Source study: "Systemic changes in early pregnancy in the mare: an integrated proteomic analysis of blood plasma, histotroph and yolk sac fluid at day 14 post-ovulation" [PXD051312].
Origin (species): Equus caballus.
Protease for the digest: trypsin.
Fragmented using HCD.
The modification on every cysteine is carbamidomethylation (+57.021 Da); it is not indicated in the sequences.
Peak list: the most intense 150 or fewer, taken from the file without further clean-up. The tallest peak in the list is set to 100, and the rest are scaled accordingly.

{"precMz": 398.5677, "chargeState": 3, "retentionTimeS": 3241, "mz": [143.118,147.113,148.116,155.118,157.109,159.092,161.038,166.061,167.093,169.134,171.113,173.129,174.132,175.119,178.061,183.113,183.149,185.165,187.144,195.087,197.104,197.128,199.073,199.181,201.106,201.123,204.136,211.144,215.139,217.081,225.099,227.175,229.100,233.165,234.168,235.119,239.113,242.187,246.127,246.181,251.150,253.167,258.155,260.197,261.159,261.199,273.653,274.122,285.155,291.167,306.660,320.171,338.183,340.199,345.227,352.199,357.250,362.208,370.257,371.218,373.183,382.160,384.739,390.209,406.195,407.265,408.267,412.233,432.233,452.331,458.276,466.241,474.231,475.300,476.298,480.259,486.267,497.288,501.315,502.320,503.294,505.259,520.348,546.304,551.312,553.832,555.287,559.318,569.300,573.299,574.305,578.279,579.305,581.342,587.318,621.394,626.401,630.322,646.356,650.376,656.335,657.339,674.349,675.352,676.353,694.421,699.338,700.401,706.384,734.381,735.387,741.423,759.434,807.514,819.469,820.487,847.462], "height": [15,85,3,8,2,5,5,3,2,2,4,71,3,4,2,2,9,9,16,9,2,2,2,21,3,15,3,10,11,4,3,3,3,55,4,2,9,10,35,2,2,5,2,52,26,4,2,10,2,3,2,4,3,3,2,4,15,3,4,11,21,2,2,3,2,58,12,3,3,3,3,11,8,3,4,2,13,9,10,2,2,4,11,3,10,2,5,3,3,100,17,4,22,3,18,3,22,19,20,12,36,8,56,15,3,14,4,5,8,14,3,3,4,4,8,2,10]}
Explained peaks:
147.113	y1 +K
260.197	y2 +L
407.265	y3 +F
204.136	y3(2+)
520.348	y4 +I
621.394	y5 +T
497.288	y8(2+) +RTD
553.832	y9(2+) +L
201.123	b2 +SL
458.276	b4 +RT
573.299	b5 +D
674.349	b6 +T
242.187	y2-H2O
183.113	b2-H2O
340.199	b3-NH3
555.287	b5-H2O
656.335	b6-H2O
173.129	a2
646.356	a6
187.144	internal-TI-CO
197.128	internal-TI-H2O
199.073	internal-TD-H2O
215.139	internal-TI
217.081	internal-TD
233.165	internal-IF-CO
258.155	internal-RT
261.159	internal-IF
362.208	internal-TIF
373.183	internal-RTD
474.231	internal-RTDT
486.267	internal-LRTD
148.116	y1 M+1
174.132	a2 M+1
234.168	internal-IF-CO M+1
261.199	y2 M+1
408.267	y3 M+1
574.305	b5 M+1
657.339	b6-H2O M+1
675.352	b6 M+1
676.353	b6 M+2
Candidates:
1. SLRTDTIFLK, probability 0.99
Modified residues: none; Calculated monoisotopic mass: 1192.6816 Da; Explained intensity: 61%; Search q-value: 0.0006; Protein: Amine oxidase (LOC100147151, F7CWC8); Precursor neutral mass: 1192.681 Da; Cleavage: one end was not made by the enzyme; Residues the ladder does not order: R3-T4